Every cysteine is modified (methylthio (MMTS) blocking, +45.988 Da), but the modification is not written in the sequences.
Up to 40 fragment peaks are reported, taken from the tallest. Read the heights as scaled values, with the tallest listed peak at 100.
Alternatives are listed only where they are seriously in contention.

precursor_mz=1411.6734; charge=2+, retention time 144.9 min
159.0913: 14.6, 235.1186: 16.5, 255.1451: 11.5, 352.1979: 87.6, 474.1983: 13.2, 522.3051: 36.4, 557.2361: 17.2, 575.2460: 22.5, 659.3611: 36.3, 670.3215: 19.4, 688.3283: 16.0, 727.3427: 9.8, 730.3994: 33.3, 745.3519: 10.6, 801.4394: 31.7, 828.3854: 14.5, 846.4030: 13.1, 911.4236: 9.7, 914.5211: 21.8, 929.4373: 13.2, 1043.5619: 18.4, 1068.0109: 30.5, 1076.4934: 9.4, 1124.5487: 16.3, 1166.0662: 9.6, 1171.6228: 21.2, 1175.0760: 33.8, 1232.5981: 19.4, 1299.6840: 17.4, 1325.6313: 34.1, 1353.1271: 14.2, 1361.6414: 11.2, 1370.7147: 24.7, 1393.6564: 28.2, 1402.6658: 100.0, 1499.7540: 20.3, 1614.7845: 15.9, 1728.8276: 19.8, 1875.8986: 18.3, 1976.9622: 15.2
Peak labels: 255.1451 is y2 | 352.1979 is y3 | 522.3051 is y5 | 659.3611 is y6 | 730.3994 is y7 | 801.4394 is y8 | 914.5211 is y9 | 1043.5619 is y10 | 1171.6228 is y11 | 1299.6840 is y12 | 1370.7147 is y13 | 1499.7540 is y14 | 1614.7845 is y15 | 1728.8276 is y16 | 1875.8986 is y17 | 1976.9622 is y18 | 1068.0109 is y20++ | 1124.5487 is y21++ | 1175.0760 is y22++ | 1232.5981 is y23++ | 1325.6313 is y24++ | 474.1983 is b4 | 575.2460 is b5 | 688.3283 is b6 | 745.3519 is b7 | 846.4030 is b8 | 1353.1271 is b25++ | 1166.0662 is y22-H2O++ | 557.2361 is b5-H2O | 670.3215 is b6-H2O | 727.3427 is b7-H2O | 828.3854 is b8-H2O | 929.4373 is b9-H2O | 1402.6658 is parent-H2O++ | 235.1186 is int(PH) | 159.0913 is Imm-W
Proposed sequence: TAWDTLGTTFNDEAQQQ[+0.9840]LAAHGLPHV (confidence 95%) or TAWDTLGTTFNDEAQQ[+0.9840]QLAAHGLPHV (confidence 5%)
Positional isomers that this scan does not fully resolve.
Modified residues: deamidation on Q17
Calculated mass: 2821.3307 Da
Intensity explained: 94%
Backbone bonds with an ion: 23 of 25
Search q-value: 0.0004

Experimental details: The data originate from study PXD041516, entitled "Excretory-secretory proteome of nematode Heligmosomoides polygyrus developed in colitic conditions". This one is from Heligmosomoides polygyrus bakeri. L4 larvae collected 6 days post infection, cultured in vitro by sex; excretory-secretory proteins trypsin digested; LC-MS/MS on LTQ Orbitrap Elite (HCD); Mascot search against NCBInr Nematoda. Conditions of this sample: material: excretory-secretory products; time: L4 stage (6 days post infection). The protease here was trypsin. Mass spectrometer used: LTQ Orbitrap Elite.